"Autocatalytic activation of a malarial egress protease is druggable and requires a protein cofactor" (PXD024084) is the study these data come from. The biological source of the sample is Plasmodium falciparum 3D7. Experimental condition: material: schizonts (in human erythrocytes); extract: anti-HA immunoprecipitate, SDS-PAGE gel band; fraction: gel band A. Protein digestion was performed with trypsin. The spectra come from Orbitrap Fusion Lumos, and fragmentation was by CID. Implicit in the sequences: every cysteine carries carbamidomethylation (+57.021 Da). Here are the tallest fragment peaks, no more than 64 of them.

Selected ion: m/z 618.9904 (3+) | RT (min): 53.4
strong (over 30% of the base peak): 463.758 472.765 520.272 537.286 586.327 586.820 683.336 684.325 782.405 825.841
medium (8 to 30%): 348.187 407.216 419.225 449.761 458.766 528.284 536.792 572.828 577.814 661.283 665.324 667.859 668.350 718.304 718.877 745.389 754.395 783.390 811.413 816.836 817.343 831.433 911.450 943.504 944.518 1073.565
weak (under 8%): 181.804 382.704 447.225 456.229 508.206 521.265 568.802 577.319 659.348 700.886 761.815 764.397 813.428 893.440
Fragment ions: y3 (348.187) | y4 (419.225) | y5 (520.272) | y6 (683.336) | y7 (782.405) | y8 (911.450) | y8²⁺ (456.229) | b7 (831.433) | b8 (944.518) | b8²⁺ (472.765) | b9 (1073.565) | b9²⁺ (537.286) | b10²⁺ (586.820) | b11²⁺ (668.350) | b12²⁺ (718.877) | b13²⁺ (754.395) | b14²⁺ (811.413) | y6-H2O (665.324) | y7-H2O (764.397) | y7-H2O²⁺ (382.704) | y8-H2O (893.440) | y8-H2O²⁺ (447.225) | b7-H2O (813.428) | b7-H2O²⁺ (407.216) | b8-H2O²⁺ (463.758) | b9-H2O²⁺ (528.284) | b10-H2O²⁺ (577.814) | b11-H2O²⁺ (659.348) | b13-H2O²⁺ (745.389)
Sequences that fit: {"LERPFTSIQ(deam)VYTANSK": 0.99}
Monoisotopic mass: 1853.9523 Da; Explained intensity: 69%; Backbone bonds with an ion: 8 of 15; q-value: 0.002; Protein: Serine-repeat antigen protein 6 (SERA6, Q9TY96); Position in protein: 282-297; Taxon: Plasmodium falciparum; Measured neutral mass: 1853.949 Da; Residues whose order the peaks leave open: L1-S7, S15-K16